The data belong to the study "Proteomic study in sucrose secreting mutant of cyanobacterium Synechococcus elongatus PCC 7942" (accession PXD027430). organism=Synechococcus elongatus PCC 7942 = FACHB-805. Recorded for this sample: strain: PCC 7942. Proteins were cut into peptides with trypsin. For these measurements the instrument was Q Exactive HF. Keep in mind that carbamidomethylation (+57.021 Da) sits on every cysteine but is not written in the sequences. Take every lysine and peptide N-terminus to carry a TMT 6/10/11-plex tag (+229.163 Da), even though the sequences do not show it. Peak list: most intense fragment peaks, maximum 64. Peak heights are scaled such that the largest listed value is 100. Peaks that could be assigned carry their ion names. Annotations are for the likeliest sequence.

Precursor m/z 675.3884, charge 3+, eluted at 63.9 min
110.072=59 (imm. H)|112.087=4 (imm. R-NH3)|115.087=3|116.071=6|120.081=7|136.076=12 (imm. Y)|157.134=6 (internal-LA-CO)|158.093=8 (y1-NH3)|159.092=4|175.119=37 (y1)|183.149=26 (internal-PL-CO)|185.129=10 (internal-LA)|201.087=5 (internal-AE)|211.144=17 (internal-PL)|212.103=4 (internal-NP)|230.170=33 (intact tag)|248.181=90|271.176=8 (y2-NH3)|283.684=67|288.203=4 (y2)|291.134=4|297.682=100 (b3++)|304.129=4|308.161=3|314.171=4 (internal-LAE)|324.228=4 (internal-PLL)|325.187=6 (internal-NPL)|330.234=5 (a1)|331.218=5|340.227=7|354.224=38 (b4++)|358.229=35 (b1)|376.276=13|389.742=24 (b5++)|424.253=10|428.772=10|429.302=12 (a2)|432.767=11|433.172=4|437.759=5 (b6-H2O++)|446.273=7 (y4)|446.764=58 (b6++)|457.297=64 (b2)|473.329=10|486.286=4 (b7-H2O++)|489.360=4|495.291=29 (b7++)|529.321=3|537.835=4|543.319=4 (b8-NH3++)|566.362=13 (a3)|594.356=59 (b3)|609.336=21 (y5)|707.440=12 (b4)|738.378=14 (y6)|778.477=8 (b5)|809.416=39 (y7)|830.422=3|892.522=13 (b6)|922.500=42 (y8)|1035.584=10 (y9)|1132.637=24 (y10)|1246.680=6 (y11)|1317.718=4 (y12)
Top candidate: QVHLANPLLAEYSALR
Assignment confidence: 99%
Modified residues: only the fixed ones | Elemental formula: C89[13C]4H151N24[15N]O25 | Precursor mass error: +0.8 ppm | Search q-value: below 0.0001 | Neutral mass: 2023.143 Da | Residues the ladder does not order: S13-A14